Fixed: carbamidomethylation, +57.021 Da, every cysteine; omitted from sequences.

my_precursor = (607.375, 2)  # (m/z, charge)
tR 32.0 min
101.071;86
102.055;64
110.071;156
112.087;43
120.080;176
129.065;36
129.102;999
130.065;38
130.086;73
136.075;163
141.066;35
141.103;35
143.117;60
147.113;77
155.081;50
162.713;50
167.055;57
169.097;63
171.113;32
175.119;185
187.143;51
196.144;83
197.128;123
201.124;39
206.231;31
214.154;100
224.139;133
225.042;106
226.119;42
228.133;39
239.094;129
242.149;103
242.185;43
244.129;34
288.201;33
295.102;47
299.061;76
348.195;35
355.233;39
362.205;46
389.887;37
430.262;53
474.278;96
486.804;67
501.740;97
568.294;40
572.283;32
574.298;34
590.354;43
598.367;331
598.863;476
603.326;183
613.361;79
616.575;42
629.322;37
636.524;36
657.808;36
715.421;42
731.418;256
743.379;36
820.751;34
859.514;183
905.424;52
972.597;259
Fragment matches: 175.119 -> y1 | 288.201 -> y2 | 474.278 -> y3 | 603.326 -> y4 | 731.418 -> y5 | 859.514 -> y6 | 430.262 -> y6++ | 972.597 -> y7 | 486.804 -> y7++ | 242.149 -> b2 | 355.233 -> b3 | 224.139 -> b2-H2O | 101.071 -> a1 | 214.154 -> a2 | 598.367 -> p-H2O++ | 598.863 -> p-NH3++ | 242.185 -> int(LK) | 102.055 -> Imm-E | 112.087 -> Imm-R-NH3
Call: QLLKKEWLR (99%)
Monoisotopic mass: 1212.7343 Da
Source protein: Coiled-coil domain-containing protein 124 (CCDC124, Q96CT7)
Residues: 198-206
Species: Homo sapiens
Observed mass: 1212.735 Da
Residues the ladder does not order: Q1-L2

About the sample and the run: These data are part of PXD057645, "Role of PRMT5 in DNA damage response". The sample was taken from Homo sapiens. Proteolysis: trypsin. Spectra from Orbitrap Exploris 240, fragmentation method HCD.